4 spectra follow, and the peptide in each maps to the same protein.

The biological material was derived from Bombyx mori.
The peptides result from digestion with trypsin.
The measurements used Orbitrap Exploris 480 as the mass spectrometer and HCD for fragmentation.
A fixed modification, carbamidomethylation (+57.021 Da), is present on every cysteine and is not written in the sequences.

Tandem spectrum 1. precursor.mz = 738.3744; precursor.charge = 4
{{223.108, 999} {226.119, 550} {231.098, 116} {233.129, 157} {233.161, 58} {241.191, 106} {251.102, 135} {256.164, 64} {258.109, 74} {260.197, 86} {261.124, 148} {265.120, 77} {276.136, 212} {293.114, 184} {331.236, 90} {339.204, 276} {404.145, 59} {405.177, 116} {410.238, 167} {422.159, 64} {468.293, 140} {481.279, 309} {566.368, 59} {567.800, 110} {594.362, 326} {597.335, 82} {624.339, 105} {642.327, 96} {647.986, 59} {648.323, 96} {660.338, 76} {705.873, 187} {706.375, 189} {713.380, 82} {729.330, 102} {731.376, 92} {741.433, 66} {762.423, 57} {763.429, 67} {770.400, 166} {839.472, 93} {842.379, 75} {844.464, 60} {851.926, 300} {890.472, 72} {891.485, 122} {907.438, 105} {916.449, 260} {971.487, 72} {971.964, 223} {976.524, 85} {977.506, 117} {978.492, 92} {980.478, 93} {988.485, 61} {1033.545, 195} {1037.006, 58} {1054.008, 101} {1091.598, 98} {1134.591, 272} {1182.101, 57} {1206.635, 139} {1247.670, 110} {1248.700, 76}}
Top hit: SYPQLAAIFQEYEYLTGHEIEHAIK
Reliability: 0.99
Peak assignments: 223.108 a2; 226.119 PQ internal; 233.129 YP-CO internal; 251.102 b2; 256.164 LAA internal; 258.109 QE internal; 260.197 y2; 261.124 YP internal; 265.120 EY-CO internal; 276.136 FQ internal; 293.114 EY internal; 331.236 y3; 339.204 PQL internal; 404.145 EYE-H2O internal; 405.177 FQE internal; 410.238 PQLA internal; 422.159 EYE internal; 468.293 y4; 481.279 PQLAA internal; 567.800 y10++; 594.362 PQLAAI internal; 597.335 y5; 624.339 y11++; 642.327 b6-H2O; 660.338 b6; 705.873 y12++; 706.375 y12++ 13C; 731.376 b7; 770.400 y13++; 839.472 y7; 844.464 b8; 851.926 y14++; 907.438 y15-H2O++; 916.449 y15++; 971.964 y16-NH3++; 976.524 y8; 980.478 y16++; 1033.545 y9; 1054.008 y17++; 1134.591 y10; 1247.670 y11

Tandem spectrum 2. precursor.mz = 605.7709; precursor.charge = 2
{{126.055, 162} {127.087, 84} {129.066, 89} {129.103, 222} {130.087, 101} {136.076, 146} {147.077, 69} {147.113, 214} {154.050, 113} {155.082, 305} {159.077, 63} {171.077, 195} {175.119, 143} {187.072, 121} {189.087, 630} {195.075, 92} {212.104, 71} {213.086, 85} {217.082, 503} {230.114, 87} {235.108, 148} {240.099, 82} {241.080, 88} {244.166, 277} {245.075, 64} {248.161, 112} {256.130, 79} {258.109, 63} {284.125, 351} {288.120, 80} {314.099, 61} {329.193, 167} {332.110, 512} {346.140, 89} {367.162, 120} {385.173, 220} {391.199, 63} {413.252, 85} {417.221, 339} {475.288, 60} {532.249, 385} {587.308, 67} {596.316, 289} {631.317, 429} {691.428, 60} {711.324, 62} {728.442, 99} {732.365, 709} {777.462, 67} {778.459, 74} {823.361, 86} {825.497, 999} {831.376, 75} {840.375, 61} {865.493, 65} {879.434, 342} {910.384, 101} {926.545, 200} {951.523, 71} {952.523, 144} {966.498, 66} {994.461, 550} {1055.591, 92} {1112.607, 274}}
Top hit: SEDFTVDQNR
Reliability: 0.99
Peak assignments: 175.119 y1; 189.087 a2; 217.082 b2; 314.099 b3-H2O; 332.110 b3; 417.221 y3; 532.249 y4; 631.317 y5; 732.365 y6; 879.434 y7; 994.461 y8

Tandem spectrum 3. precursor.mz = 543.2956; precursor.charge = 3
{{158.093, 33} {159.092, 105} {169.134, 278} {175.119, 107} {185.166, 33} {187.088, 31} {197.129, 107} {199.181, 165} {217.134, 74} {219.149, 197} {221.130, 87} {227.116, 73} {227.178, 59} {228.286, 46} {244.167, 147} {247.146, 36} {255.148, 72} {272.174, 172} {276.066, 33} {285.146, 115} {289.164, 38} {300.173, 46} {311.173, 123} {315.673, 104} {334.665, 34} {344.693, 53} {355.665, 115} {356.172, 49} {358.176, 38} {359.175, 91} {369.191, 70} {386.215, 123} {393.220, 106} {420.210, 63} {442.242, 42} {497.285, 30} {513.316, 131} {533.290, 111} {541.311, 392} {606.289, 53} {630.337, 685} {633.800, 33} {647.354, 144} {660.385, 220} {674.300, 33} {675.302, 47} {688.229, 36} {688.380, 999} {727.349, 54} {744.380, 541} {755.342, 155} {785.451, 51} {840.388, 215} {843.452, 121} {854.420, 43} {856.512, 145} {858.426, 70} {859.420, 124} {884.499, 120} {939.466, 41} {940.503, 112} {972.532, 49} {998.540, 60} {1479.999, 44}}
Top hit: SRPTVFPVNPFNPR
Reliability: 0.99
Peak assignments: 158.093 y1-NH3; 169.134 PV-CO internal; 175.119 y1; 197.129 PV internal; 219.149 VF-CO internal; 227.116 b2-NH3; 247.146 VF internal; 255.148 y2-NH3; 272.174 y2; 311.173 PVN internal; 315.673 y5++; 344.693 b6++; 369.191 y3-NH3; 386.215 y3; 393.220 b7++; 442.242 b4; 513.316 a5; 533.290 y4; 541.311 b5; 630.337 y5; 660.385 a6; 688.380 b6; 727.349 y6-NH3; 744.380 y6; 843.452 y7; 856.512 a8; 884.499 b8; 940.503 y8; 998.540 b9

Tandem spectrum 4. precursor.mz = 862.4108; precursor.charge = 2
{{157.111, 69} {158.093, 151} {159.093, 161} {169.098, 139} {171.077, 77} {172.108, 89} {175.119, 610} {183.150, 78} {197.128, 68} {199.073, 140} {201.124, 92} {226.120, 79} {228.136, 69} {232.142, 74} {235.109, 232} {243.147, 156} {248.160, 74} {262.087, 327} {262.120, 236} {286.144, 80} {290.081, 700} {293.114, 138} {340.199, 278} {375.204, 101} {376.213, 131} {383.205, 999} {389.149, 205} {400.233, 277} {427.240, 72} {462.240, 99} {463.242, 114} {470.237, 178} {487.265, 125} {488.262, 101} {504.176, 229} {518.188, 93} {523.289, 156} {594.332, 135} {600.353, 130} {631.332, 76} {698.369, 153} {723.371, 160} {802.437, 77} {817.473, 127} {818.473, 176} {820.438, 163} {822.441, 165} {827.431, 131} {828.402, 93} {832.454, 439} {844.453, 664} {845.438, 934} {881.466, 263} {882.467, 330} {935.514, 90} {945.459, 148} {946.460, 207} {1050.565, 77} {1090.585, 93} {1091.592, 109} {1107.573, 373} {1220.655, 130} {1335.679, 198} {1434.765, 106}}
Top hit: CEVDLGDIVEAFQTK
Reliability: 0.90
Peak assignments: 248.160 y2; 262.087 a2; 290.081 b2; 376.213 y3; 389.149 b3; 504.176 b4; 523.289 y4; 594.332 y5; 723.371 y6; 822.441 y7; 935.514 y8; 1050.565 y9; 1107.573 y10; 1220.655 y11; 1335.679 y12; 1434.765 y13

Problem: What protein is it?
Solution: Annexin (Anxb13, Q8WPH0).

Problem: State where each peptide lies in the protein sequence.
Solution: SRPTVFPVNPFNPR (172-185), SEDFTVDQNR (329-338), SYPQLAAIFQEYEYLTGHEIEHAIK (369-393), CEVDLGDIVEAFQTK (444-458).

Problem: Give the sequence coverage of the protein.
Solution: 64 of 486 amino acid residues (13%).